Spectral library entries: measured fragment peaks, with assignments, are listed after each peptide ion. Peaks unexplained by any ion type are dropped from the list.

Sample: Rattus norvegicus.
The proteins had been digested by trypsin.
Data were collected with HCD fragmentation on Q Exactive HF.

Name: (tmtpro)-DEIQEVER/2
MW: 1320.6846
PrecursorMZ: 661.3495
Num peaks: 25
157.11 5 y1-H2O
158.09 15 y1-NH3
175.12 100 y1
201.12 5 EV-CO internal
229.12 8 EV internal
242.15 6 IQ internal
258.11 12 QE internal
287.13 9 y2-NH3
304.16 8 y2
305.21 31 whole tag
353.18 6 EIQ-H2O internal
371.19 7 EIQ internal
386.20 6 y3-NH3
403.23 26 y3
420.24 17 b1
521.29 5 a2
532.27 8 y4
549.28 38 b2
634.37 7 a3
643.30 6 y5-NH3
773.41 23 y6
790.43 12 b4
884.45 6 y7-H2O
902.46 53 y7
919.47 14 b5
Probability correct: 99%

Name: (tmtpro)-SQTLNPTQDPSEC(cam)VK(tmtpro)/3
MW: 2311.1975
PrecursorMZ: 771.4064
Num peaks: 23
296.12 13 PSE-H2O internal
305.21 38 whole tag
309.16 10 PTQ-H2O internal
314.13 8 PSE internal
327.17 12 PTQ internal
345.14 10 TQD internal
392.25 21 b1
442.19 29 PTQD internal
451.32 100 y1
520.30 30 b2
550.39 31 y2
593.36 9 a3
603.34 18 b3-H2O
621.35 57 b3
706.44 11 a4
710.42 29 y3
716.43 9 b4-H2O
734.44 43 b4
820.48 13 a5
839.46 12 y4
848.48 69 b5
926.49 13 y5
1023.55 28 y6
Probability correct: 99%

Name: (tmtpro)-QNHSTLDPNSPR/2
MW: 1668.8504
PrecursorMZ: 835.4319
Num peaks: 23
158.09 3 y1-NH3
175.12 12 y1
212.10 3 PN internal
255.14 9 y2-NH3
272.17 6 y2
299.13 4 PNS internal
305.21 4 whole tag
342.18 3 y3-NH3
359.20 2 y3
405.28 3 a1
433.27 6 b1
456.22 3 y4-NH3
519.32 2 a2
547.31 4 b2
552.29 4 y5-H2O
553.27 7 y5-NH3
570.30 100 y5
656.38 2 a3
668.30 3 y6-NH3
684.37 4 b3
1100.56 6 b7
1123.54 2 y10
1237.58 1 y11
Probability correct: 99%

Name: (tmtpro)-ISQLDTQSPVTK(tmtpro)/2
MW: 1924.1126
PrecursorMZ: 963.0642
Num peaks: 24
216.10 13 SQ internal
305.21 81 whole tag
390.30 63 a1
418.30 100 b1
451.32 75 y1
487.32 6 b2-H2O
505.33 27 b2
552.37 61 y2
605.39 9 a3
615.38 10 b3-H2O
633.39 46 b3
651.44 7 y3
746.47 26 b4
748.49 57 y4
835.52 22 y5
836.52 23 y5 13C
861.50 35 b5
946.55 6 y6-NH3
1064.63 8 y7
1072.59 6 b7-H2O
1073.60 6 b7-H2O 13C
1090.60 7 b7
1159.62 5 b8-H2O
1160.63 6 b8-H2O 13C
Probability correct: 99%